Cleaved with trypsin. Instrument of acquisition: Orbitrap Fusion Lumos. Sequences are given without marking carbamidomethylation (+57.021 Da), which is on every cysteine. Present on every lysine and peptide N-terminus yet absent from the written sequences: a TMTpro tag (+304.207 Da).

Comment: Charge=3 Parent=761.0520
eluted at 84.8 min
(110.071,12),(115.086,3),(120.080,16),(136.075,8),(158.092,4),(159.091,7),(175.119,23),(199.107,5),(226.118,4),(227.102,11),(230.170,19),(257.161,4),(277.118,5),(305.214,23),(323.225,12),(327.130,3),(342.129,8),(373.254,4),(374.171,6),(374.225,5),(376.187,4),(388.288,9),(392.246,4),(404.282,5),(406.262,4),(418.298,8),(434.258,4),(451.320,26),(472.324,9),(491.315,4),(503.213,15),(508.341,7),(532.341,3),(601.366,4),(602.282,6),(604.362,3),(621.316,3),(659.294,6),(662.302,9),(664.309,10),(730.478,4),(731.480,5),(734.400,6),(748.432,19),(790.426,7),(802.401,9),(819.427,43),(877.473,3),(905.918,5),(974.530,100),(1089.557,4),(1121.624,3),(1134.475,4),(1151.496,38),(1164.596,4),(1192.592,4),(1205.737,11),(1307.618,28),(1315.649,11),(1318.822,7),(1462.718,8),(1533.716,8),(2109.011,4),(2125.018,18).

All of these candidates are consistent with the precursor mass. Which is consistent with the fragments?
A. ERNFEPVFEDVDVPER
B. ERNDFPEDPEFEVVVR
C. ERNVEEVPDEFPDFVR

ERNDFPEDPEFEVVVR, candidate B.

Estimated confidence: 99%
Labelled peaks:
| m/z | ion |
|---|---|
| 120.080 | imm. F |
| 158.092 | y1-NH3 |
| 175.119 | y1 |
| 199.107 | internal-PE-CO |
| 227.102 | internal-PE |
| 257.161 | y2-NH3 |
| 277.118 | internal-EF |
| 305.214 | cleaved tag |
| 342.129 | internal-PED |
| 373.254 | y3 |
| 374.171 | internal-FPE |
| 376.187 | internal-FEV |
| 406.262 | a1 |
| 434.258 | b1 |
| 472.324 | y4 |
| 503.213 | internal-PEFE |
| 601.366 | y5 |
| 602.282 | internal-PEFEV |
| 748.432 | y6 |
| 802.401 | b4-NH3 |
| 819.427 | b4 |
| 877.473 | y7 |
| 974.530 | y8 |
| 1089.557 | y9 |
| 1164.596 | a7 |
| 1192.592 | b7 |
| 1307.618 | b8 |
| 1315.649 | y11 |
| 1462.718 | y12 |
| 1533.716 | b10 |